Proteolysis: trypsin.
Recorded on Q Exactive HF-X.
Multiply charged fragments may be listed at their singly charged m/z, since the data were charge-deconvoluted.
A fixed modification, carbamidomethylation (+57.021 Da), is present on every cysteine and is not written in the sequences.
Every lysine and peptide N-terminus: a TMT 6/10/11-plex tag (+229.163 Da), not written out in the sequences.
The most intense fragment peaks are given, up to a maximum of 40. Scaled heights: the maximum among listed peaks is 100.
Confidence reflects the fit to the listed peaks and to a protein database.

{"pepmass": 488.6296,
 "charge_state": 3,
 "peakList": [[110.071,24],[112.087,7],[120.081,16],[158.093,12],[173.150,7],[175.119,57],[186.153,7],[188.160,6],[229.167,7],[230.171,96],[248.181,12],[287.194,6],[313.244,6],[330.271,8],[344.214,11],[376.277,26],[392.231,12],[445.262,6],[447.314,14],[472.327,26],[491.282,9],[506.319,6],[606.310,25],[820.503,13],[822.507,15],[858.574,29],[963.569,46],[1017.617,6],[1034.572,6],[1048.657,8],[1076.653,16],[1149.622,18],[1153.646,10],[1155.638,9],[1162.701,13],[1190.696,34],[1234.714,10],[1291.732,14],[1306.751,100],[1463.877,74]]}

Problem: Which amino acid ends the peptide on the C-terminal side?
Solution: Arginine (R)

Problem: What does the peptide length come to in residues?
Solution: Number of residues: 8.

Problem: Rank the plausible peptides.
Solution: NFDKLNVR, 99%

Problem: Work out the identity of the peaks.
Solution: 112.087 -> imm R-NH3 | 120.081 -> imm F | 158.093 -> y1-NH3 | 175.119 -> y1 | 230.171 -> whole tag | 344.214 -> b1 | 491.282 -> b2 | 606.310 -> b3 | 858.574 -> y5 | 963.569 -> b4 | 1048.657 -> a5 | 1076.653 -> b5 | 1162.701 -> a6 | 1190.696 -> b6 | 1463.877 -> p

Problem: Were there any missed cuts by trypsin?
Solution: It contains 1, located after K4.

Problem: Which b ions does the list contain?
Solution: b1, b2, b3, b4, b5 and b6.

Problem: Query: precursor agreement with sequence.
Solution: Error in ppm: +0.5 (calculated m/z 488.6293).

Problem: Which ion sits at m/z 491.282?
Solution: It is b2 at m/z 491.282: the first 2 residues (NF), charge 1+.